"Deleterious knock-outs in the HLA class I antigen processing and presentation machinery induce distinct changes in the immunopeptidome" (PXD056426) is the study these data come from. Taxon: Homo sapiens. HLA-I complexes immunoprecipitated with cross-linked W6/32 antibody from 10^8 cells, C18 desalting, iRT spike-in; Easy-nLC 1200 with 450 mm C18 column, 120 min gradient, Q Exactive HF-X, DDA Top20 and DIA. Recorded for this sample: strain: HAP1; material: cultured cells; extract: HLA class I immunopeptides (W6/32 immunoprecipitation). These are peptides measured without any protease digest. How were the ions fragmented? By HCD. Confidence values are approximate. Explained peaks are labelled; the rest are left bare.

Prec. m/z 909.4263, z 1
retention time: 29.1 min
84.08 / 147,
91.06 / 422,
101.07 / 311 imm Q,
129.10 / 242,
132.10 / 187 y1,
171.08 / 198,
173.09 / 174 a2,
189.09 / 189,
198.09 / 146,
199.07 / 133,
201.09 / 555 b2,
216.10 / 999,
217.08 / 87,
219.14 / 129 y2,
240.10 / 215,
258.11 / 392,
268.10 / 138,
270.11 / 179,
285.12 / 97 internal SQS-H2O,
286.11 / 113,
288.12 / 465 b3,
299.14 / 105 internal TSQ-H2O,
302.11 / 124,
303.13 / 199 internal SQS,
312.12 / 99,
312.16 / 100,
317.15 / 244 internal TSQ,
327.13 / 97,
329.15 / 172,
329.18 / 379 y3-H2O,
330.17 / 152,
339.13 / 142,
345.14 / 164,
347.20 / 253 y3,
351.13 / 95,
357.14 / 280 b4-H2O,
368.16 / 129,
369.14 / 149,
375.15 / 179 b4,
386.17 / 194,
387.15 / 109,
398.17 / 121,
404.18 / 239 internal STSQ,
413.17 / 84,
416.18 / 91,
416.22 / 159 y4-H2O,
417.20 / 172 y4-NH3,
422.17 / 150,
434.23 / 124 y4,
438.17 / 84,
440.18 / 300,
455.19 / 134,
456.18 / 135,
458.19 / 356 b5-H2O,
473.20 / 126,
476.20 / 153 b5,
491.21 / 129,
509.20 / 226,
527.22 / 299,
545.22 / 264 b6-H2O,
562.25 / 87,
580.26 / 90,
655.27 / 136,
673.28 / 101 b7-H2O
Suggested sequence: AESSTSQSL
Confidence: 90%
Competing matches: AESSTSLQS (confidence 5%)
Mods: none; Calculated mass: 908.4087 Da; Precursor error: +11.3 ppm; Bonds covered: 7 of 8; Protein: Nuclear pore complex protein Nup153 (NUP153, P49790); Residues: 1244-1252; Precursor neutral mass: 908.419 Da